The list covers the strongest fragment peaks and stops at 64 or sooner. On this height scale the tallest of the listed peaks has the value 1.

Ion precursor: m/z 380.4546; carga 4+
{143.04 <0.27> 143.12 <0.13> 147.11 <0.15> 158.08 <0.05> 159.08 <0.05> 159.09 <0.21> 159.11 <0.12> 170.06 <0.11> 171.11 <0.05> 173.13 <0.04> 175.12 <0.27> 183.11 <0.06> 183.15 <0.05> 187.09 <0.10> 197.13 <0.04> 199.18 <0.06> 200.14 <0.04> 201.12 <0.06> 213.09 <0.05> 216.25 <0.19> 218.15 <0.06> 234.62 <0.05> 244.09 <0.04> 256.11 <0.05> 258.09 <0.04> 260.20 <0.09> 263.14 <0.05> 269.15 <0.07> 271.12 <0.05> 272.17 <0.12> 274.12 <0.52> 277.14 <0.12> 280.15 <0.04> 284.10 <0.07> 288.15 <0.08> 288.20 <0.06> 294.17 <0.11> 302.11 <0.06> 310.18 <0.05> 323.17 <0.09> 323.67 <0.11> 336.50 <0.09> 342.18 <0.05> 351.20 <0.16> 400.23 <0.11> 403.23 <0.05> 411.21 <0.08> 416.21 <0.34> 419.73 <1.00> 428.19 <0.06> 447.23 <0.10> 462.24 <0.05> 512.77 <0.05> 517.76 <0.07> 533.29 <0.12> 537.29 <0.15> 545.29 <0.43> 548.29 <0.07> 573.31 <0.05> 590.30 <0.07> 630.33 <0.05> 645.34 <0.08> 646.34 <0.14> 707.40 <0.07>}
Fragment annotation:
- 175.12: y1 +R
- 272.17: y2 +P
- 400.23: y3 +Q
- 537.29: y4 +H
- 269.15: y4++
- 707.40: y6 +GL
- 447.23: y8++ +GE
- 288.15: b2 +MR
- 416.21: b3 +Q
- 271.12: b2-NH3
Peptide candidates:
  MRQPLGEGLHQPR: 0.99
Calculated monoisotopic mass: 1517.7885 Da; Intensity explained: 18%; Backbone bonds with an ion: 8 of 12; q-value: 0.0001; Taxon: Bos taurus; Order not shown by the fragments: M1-R2, P4-L5, G6-E7, G8-L9

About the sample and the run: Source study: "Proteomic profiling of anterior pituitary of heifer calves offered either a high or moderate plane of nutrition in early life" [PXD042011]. The sample was prepared from Bos taurus. Experimental condition: material: anterior pituitary; time: 21 weeks of age. Cleaved with trypsin. Measured on Q Exactive HF (HCD).